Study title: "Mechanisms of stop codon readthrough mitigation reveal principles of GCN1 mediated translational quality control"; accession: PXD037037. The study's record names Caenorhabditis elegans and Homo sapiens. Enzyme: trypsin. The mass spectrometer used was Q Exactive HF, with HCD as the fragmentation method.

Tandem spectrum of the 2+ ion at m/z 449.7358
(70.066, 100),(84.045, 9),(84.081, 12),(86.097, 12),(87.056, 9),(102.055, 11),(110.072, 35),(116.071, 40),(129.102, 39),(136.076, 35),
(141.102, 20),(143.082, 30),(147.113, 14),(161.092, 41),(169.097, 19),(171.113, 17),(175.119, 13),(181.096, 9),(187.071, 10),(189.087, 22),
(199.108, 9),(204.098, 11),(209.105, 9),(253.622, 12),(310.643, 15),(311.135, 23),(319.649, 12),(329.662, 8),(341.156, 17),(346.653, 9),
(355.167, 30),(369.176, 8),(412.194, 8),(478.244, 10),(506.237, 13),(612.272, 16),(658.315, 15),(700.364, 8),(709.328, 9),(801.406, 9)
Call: PTLSEHSK
Certainty: possible, 50%
Fragment ions:
(70.066, 100) imm P,(84.045, 9) imm E-H2O,(84.081, 12) imm K-NH3,(86.097, 12) imm L/I,(87.056, 9) n/a,(102.055, 11) imm E,(110.072, 35) imm H,(116.071, 40) n/a,(129.102, 39) y1-H2O,(136.076, 35) n/a,
(141.102, 20) n/a,(143.082, 30) n/a,(147.113, 14) y1,(161.092, 41) n/a,(169.097, 19) n/a,(171.113, 17) a2,(175.119, 13) n/a,(181.096, 9) b2-H2O,(187.071, 10) n/a,(189.087, 22) n/a,
(199.108, 9) b2,(204.098, 11) n/a,(209.105, 9) n/a,(253.622, 12) n/a,(310.643, 15) n/a,(311.135, 23) n/a,(319.649, 12) n/a,(329.662, 8) n/a,(341.156, 17) n/a,(346.653, 9) n/a,
(355.167, 30) n/a,(369.176, 8) n/a,(412.194, 8) n/a,(478.244, 10) n/a,(506.237, 13) n/a,(612.272, 16) n/a,(658.315, 15) n/a,(700.364, 8) y6,(709.328, 9) n/a,(801.406, 9) y7